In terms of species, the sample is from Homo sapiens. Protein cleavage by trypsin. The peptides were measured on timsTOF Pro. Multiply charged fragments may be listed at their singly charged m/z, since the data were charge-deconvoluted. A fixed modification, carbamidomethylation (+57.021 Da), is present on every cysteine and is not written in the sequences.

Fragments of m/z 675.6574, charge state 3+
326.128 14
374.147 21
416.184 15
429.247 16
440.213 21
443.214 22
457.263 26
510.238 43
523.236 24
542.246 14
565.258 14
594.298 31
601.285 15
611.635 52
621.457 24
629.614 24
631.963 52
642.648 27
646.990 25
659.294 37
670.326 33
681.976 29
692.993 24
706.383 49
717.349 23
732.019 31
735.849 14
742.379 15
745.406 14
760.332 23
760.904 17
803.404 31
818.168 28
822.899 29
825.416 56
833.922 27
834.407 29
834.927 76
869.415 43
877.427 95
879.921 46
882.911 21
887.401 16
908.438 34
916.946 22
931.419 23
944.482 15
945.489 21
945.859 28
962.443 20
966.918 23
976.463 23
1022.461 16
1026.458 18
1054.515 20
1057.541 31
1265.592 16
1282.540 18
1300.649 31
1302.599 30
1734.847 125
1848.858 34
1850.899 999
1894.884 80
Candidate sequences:
1) SSPSGGSTVSFSHTLPDFSK (40%)
2) other (60%)
Observed mass: 2023.950 Da
Peak identities: 416.184 b5 | 706.383 y6 | 760.332 b9 | 833.922 y16++ | 877.427 y17++ | 887.401 b18-H2O++ | 916.946 y18-H2O++ | 944.482 y8 | 1265.592 y11 | 1850.899 y18